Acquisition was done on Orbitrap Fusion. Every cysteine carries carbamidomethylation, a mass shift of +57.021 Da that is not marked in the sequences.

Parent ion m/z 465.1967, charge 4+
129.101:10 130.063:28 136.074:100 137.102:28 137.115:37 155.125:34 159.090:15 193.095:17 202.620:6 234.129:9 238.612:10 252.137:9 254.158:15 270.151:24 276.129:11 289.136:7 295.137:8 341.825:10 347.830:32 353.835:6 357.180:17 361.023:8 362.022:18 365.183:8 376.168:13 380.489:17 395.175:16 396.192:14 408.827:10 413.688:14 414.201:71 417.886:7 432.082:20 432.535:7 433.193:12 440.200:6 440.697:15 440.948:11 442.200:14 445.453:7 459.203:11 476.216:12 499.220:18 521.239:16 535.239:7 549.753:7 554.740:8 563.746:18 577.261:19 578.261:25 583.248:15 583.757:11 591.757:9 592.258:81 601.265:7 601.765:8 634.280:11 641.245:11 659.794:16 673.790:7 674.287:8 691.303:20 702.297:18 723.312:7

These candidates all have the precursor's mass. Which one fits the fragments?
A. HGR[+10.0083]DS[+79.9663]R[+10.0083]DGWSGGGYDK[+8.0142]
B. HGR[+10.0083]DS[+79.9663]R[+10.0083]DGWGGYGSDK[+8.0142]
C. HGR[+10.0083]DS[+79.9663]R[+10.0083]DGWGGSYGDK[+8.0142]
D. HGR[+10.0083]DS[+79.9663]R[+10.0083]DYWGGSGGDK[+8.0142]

HGR[+10.0083]DS[+79.9663]R[+10.0083]DGWGGYGSDK[+8.0142] (B). b and y ions matched: 5 for A, 12 for B, 10 for C and 4 for D.

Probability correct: 99%
Fragment annotation:
imm(Y)	136.074
y1-H2O	137.115
y1	155.125
imm(W)	159.090
b4++	238.612
y2-H2O	252.137
y2	270.151
y5++	289.136
y3	357.180
y4-H2O	396.192
b10+++	408.827
b7-H3PO4++	413.688
y4	414.201
p-H3PO4++++	440.697
p-H3PO4++++ iso1	440.948
b8-H3PO4++	442.200
b4	476.216
b9-H3PO4++	535.239
b10-H3PO4++	563.746
y5	577.261
b11-H3PO4++	592.258
y6	634.280
b11++	641.245
b12-H3PO4++	673.790
b12-H3PO4++ iso1	674.287
y7	691.303
b13-H3PO4++	702.297